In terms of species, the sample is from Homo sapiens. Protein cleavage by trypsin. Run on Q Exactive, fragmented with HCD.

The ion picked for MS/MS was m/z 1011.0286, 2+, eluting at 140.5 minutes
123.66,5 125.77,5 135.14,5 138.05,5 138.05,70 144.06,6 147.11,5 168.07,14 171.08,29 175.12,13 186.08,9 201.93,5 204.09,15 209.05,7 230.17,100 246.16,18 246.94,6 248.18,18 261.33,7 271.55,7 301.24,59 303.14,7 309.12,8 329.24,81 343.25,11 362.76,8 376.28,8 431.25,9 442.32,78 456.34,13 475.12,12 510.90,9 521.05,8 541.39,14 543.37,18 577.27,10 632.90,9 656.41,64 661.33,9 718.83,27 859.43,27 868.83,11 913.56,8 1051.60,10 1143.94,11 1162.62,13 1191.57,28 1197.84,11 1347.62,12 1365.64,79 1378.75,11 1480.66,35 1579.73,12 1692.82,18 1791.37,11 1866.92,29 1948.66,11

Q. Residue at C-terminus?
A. Arginine, R.

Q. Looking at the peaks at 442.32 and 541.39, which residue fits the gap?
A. The gap equals 99.07 and corresponds to valine (V), which has a residue mass of 99.07.

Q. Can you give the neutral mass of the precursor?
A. The m/z less the proton mass (1.00728), all multiplied by 2, is 2020.043 Da.

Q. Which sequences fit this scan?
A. [+229.1629]-VLVDSSFGQPTTQGEAR
Est. probability: 0.99

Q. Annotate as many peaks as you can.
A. 230.17 whole tag, 329.24 b1, 1365.64 y13, 442.32 b2, 656.41 b4, 301.24 a1, 1480.66 y14, 1191.57 y11, 859.43 y8, 1692.82 y16, 246.16 y2, 541.39 b3, 175.12 y1, 1162.62 b9, 1347.62 y13-H2O, 1579.73 y15, 661.33 y6

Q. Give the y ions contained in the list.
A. y1, y2, y6, y8, y11, y13, y14, y15 and y16.

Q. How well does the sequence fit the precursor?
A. The error is -0.1 ppm relative to the theoretical m/z of 1011.0287.

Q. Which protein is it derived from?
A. Cleavage and polyadenylation specificity factor subunit 1 (CPSF1, Q10570), residues 817 to 833.

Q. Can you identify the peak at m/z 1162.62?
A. The ion b9 accounts for m/z 1162.62: the first 9 residues (VLVDSSFGQ), charge 1+.